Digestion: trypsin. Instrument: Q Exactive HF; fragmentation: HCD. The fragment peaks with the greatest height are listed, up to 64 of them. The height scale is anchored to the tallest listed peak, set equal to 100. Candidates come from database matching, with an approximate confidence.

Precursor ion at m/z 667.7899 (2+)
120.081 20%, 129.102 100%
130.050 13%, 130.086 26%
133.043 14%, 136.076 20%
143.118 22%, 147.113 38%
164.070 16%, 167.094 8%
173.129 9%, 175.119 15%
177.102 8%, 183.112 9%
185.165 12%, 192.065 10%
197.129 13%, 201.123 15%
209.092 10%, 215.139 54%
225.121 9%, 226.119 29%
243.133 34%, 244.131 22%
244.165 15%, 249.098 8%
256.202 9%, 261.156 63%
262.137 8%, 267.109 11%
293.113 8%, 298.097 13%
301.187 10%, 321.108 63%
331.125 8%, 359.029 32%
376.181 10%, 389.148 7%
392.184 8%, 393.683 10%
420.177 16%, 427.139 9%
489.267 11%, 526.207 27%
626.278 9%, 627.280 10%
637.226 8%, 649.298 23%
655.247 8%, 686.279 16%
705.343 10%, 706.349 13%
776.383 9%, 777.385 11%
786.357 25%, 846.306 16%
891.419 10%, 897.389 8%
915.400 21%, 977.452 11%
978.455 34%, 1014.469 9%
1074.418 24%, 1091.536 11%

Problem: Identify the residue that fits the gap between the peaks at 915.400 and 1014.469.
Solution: Peak-to-peak difference 99.069; matches valine (V), residue mass 99.068.

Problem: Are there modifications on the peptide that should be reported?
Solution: Yes. Mods: formylation on the N-terminus and carbamidomethylation on C6.

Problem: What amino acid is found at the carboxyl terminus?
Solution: The residue is lysine (K).

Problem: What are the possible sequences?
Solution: [+27.9949]-YEVEHC[+57.0215]LDNK, probable, 90%

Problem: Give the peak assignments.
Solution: 129.102 -> y1-H2O, 130.086 -> y1-NH3, 133.043 -> immonium C(cam), 136.076 -> immonium Y, 147.113 -> y1, 164.070 -> a1, 192.065 -> b1, 244.131 -> y2-NH3, 261.156 -> y2, 293.113 -> a2, 321.108 -> b2, 376.181 -> y3, 389.148 -> int C[+57.0215]LD, 392.184 -> a3, 393.683 -> y6²⁺, 420.177 -> b3, 427.139 -> int EHC[+57.0215], 489.267 -> y4, 526.207 -> int VEHC[+57.0215], 649.298 -> y5, 686.279 -> b5, 786.357 -> y6, 846.306 -> b6, 897.389 -> y7-H2O, 915.400 -> y7, 1014.469 -> y8, 1074.418 -> b8

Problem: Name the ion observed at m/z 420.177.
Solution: At m/z 420.177: b3, corresponding to the first 3 residues (YEV), charge 1+.

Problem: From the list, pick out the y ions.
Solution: y1, y2, y3, y4, y5, y6, y7 and y8.

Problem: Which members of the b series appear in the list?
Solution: b1, b2, b3, b5, b6 and b8.

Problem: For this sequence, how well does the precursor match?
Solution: The computed m/z is 667.7877; the error is therefore +3.3 ppm.